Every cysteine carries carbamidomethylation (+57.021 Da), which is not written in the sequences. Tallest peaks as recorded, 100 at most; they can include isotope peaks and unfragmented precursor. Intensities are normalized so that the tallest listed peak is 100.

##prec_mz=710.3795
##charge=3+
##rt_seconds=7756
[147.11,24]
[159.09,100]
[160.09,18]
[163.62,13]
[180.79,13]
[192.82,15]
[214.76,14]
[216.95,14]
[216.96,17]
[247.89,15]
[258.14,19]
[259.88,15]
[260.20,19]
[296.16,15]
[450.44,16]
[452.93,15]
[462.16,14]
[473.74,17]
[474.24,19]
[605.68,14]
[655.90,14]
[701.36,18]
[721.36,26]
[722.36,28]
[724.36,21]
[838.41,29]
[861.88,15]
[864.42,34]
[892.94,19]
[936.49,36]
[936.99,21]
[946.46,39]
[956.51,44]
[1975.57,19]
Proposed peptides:
* SGLSAERYPVLGEYYALLK	90%
Mods: none; Formula: C99H153N23O29; Precursor error: -1.8 ppm; Bond coverage: 6 of 18; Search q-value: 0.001; From protein: Glutathione S-transferase rho (LOC115578778, A0A671U4W1); Taxon: Sparus aurata; Neutral mass: 2128.117 Da; Stretches of unproven order: S1-L3, S4-R7, P9-L11, G12-L17
Fragment assignments:
mz,ion
956.51,y8
936.49,y16^2+
864.42,b8
147.11,y1
936.99,y16^2+ M+1
258.14,b3
260.20,y2
701.36,b7

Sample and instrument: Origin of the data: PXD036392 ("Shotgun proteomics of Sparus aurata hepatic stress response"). Source organism: Sparus aurata. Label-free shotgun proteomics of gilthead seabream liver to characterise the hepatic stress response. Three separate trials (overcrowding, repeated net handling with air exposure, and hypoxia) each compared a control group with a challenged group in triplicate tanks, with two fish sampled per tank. Conditions of this sample: material: liver; trial: overcrowding; time: 54 days. Proteolysis: trypsin. Instrument: Q Exactive.